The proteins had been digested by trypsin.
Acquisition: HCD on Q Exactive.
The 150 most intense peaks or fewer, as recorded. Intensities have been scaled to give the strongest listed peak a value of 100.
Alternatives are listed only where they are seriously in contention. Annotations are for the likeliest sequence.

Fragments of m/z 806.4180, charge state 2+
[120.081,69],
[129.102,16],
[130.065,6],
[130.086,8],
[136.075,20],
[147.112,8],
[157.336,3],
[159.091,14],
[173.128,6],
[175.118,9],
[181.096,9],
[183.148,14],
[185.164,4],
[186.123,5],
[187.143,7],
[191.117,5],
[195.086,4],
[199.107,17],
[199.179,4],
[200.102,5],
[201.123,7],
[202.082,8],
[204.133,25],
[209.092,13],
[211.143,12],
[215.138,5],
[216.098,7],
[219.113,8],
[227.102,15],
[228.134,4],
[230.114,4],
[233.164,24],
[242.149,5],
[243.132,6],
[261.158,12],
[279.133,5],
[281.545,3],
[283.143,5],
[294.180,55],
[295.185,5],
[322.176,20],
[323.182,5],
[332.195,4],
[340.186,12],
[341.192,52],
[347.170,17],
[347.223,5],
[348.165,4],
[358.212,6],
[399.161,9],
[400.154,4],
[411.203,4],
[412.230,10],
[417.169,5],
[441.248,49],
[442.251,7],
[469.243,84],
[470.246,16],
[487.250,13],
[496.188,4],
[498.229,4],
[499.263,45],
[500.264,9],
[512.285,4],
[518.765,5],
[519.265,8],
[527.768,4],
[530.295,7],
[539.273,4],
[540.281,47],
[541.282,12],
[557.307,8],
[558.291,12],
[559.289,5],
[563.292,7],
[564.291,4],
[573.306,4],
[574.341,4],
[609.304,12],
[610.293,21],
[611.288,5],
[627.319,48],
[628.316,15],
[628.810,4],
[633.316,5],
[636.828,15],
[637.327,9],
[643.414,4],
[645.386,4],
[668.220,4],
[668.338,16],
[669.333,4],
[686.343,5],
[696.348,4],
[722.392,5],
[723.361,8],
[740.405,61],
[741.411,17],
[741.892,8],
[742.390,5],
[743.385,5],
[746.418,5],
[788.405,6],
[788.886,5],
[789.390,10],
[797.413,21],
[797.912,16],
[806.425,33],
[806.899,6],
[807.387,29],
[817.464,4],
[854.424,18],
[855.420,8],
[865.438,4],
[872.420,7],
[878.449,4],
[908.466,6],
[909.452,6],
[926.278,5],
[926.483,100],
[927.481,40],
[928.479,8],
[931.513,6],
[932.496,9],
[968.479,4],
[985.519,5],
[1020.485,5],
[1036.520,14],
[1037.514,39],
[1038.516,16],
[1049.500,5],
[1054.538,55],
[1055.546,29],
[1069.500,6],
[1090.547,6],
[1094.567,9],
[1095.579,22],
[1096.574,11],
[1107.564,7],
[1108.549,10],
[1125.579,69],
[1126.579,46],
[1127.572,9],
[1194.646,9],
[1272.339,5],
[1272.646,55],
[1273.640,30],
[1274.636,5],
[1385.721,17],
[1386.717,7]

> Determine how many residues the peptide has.
14 residues.

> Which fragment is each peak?
147.112 y1 +K, 204.133 y2 +G, 341.192 y3 +H, 412.230 y4 +A, 499.263 y5 +S, 627.319 y6 +Q, 740.405 y7 +I, 926.483 y8 +W, 1054.538 y9 +Q, 527.768 y9^2, 1125.579 y10 +A, 563.292 y10^2, 1272.646 y11 +F, 636.828 y11^2, 1385.721 y12 +I, 741.892 y13^2 +P, 227.102 b2 +EP, 340.186 b3 +I, 487.250 b4 +F, 558.291 b5 +A, 686.343 b6 +Q, 872.420 b7 +W, 985.519 b8 +I, 129.102 y1-H2O, 130.086 y1-NH3, 186.123 y2-H2O, 323.182 y3-H2O, 609.304 y6-H2O, 610.293 y6-NH3, 722.392 y7-H2O, 908.466 y8-H2O, 909.452 y8-NH3, 1036.520 y9-H2O, 1037.514 y9-NH3, 518.765 y9-H2O^2, 519.265 y9-NH3^2, 1107.564 y10-H2O, 1108.549 y10-NH3, 209.092 b2-H2O, 322.176 b3-H2O, 469.243 b4-H2O, 540.281 b5-H2O, 668.338 b6-H2O, 854.424 b7-H2O, 968.479 b8-NH3, 696.348 b12-NH3^2, 199.107 a2, 530.295 a5, 797.413 precursor-H2O^2, 183.148 internal PI-CO, 191.117 internal FA-CO, 195.086 internal HG, 200.102 internal AQ, 211.143 internal PI, 216.098 internal QS, 219.113 internal FA, 233.164 internal IF-CO, 242.149 internal IQ, 261.158 internal IF, 332.195 internal IFA, 347.170 internal FAQ, 358.212 internal PIF, 557.307 internal PIFAQ, 743.385 internal PIFAQW, 120.081 Imm-F, 159.091 Imm-W, 470.246 b4-H2O iso1, 500.264 y5 iso1, 541.282 b5-H2O iso1, 637.327 y11^2 iso1, 741.411 y7 iso1, 742.390 y13^2 iso1, 797.912 precursor-H2O^2 iso1, 927.481 y8 iso1, 928.479 y8 iso2, 1038.516 y9-NH3 iso1, 1055.546 y9 iso1, 1126.579 y10 iso1, 1127.572 y10 iso2, 1273.640 y11 iso1, 1274.636 y11 iso2, 1386.717 y12 iso1

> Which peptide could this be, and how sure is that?
EPIFAQWIQSAHGK, very high, 99%

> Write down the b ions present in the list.
b2, b3, b4, b5, b6, b7 and b8.